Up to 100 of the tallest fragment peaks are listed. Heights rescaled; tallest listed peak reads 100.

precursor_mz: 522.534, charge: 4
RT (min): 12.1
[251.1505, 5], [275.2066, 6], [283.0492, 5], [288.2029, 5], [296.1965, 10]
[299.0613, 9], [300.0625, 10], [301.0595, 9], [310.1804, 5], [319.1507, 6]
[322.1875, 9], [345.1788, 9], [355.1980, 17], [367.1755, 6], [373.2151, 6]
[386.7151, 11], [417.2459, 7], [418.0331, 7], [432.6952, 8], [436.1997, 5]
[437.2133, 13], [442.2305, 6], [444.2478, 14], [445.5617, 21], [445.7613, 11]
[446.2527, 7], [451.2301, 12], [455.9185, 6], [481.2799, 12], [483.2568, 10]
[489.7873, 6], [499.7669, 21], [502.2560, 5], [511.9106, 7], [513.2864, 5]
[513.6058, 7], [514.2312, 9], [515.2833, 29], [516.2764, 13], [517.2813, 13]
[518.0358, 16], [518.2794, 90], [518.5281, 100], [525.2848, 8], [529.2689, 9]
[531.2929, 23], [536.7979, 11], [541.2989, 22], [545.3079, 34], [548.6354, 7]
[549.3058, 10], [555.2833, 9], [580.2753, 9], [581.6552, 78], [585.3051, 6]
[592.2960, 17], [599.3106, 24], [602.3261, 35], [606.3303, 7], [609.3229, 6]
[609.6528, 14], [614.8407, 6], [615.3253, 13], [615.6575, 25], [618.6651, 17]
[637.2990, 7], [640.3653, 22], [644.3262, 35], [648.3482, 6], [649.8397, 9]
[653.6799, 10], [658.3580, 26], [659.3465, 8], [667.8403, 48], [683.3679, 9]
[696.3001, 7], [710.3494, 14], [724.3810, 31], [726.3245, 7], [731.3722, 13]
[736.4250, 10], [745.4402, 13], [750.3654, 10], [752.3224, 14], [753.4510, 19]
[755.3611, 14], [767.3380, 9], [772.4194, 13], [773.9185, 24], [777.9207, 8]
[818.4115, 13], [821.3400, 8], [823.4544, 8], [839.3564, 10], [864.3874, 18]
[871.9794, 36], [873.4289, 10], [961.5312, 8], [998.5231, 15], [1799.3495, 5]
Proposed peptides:
- KSEPVVLHAQPEKEAAEPK: 99%
Mods: none
Chemical formula: C92H151N25O30
Calculated monoisotopic mass: 2086.1059 Da
Matched intensity: 65%
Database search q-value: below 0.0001
Identified fragments: 373.2151: y3, 444.2478: y4, 515.2833: y5, 644.3262: y6, 772.4194: y7, 386.7151: y7^2, 451.2301: y8^2, 998.5231: y9, 499.7669: y9^2, 599.3106: y11^2, 667.8403: y12^2, 445.5617: y12^3, 724.3810: y13^2, 483.2568: y13^3, 773.9185: y14^2, 516.2764: y14^3, 823.4544: y15^2, 549.3058: y15^3, 871.9794: y16^2, 581.6552: y16^3, 653.6799: y18^3, 345.1788: b3, 442.2305: b4, 541.2989: b5, 640.3653: b6, 753.4510: b7, 445.7613: b8^2, 481.2799: b9^2, 545.3079: b10^2, 658.3580: b12^2, 548.6354: b15^3, 615.3253: b17^3, 355.1980: y3-18, 555.2833: y10-17^2, 736.4250: b7-17, 536.7979: b10-17^2, 649.8397: b12-17^2, 777.9207: b14-18^2, 518.0358: precursor-18^4, 518.2794: precursor-17^4, 251.1505: int. LH, 296.1965: int. PVV, 322.1875: int. LHA, 518.5281: precursor-17^4+i, 615.6575: b17^3+i

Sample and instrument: The material is from Myxococcus xanthus DK 1622. Experimental condition: strain: DK1622 background; material: cells. Enzyme: trypsin. MS instrument: Orbitrap Exploris 480 | fragmentation: HCD.